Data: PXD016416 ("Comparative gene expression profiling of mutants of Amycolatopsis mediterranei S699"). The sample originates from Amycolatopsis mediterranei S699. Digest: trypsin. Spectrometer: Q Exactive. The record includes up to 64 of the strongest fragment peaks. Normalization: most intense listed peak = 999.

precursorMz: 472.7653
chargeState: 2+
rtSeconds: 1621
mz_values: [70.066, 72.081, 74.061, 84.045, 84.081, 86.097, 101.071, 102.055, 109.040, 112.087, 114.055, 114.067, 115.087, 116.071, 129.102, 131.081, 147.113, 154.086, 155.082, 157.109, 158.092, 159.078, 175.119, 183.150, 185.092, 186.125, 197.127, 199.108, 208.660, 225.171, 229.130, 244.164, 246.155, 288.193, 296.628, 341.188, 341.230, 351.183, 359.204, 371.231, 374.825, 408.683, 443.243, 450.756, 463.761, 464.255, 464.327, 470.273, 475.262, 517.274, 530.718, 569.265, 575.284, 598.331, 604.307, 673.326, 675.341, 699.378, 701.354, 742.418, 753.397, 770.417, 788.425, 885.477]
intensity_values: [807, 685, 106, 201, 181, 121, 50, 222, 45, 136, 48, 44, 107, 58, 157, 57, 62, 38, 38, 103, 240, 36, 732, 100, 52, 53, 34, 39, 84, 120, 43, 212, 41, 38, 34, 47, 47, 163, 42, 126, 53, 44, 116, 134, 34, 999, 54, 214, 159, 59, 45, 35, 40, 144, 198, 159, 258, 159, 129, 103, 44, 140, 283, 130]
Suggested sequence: RIAEQTAR
Confidence: confident, 99%
Mods: none | Calculated mass: 943.5199 Da | Precursor mass error: -4.1 ppm | Explained intensity: 52% | Cleavages seen: 7 of 7 | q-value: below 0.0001 | Species: Amycolatopsis mediterranei | Observed mass: 943.516 Da
Ions assigned: 74.06 (immonium T), 84.05 (immonium E-H2O), 86.10 (immonium L/I), 101.07 (immonium Q), 102.06 (immonium E), 112.09 (immonium R-NH3), 157.11 (y1-H2O), 158.09 (y1-NH3), 175.12 (y1), 229.13 (y2-NH3), 246.16 (y2), 341.19 (b6-H2O++), 341.23 (b3), 463.76 (parent-H2O++), 464.26 (parent-NH3++), 470.27 (b4), 475.26 (y4), 598.33 (b5), 604.31 (y5), 675.34 (y6), 699.38 (b6), 742.42 (a7), 770.42 (b7), 788.43 (y7)